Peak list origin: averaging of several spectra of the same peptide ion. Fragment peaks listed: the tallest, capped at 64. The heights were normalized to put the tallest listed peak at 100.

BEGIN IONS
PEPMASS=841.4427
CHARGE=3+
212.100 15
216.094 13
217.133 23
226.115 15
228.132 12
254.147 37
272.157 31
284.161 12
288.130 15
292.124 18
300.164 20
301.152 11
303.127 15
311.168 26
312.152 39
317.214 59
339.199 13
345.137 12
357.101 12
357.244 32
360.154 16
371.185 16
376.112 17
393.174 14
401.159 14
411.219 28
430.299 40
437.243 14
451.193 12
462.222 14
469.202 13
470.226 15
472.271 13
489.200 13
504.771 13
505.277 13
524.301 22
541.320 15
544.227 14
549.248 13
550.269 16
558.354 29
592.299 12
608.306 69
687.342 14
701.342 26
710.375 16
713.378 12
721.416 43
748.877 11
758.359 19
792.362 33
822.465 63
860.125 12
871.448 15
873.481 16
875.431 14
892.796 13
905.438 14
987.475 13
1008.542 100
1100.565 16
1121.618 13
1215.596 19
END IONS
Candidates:
#1 LTGLSNGDIDLTNSLWTYQIGLK | 0.99
Modified residues: none | Monoisotopic mass: 2521.3064 Da | Share of listed intensity explained: 42% | Bond coverage: 11 of 22 | Stretches of unproven order: L1-G3, L4-S5, N6-D8, D10-S14, G21-K23
Identified fragments: y_8 = 1008.542, y_7 = 822.465, y_3 = 317.214, y_6 = 721.416, y_4 = 430.299, b_3-H2O = 254.147, b_3 = 272.157, y_5 = 558.354, b_8 = 758.359, y_5-NH3 = 541.320, b_9 = 871.448, TNS internal = 303.127, GDID internal = 401.159, YQIG internal = 462.222, TYQ internal = 393.174, b_5 = 472.271, y_8^2+ M+1 = 505.277, y_8^2+ = 504.771, y_9 = 1121.618, WTY internal = 451.193

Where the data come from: Organism: Zea mays. Peptides were fragmented with CID.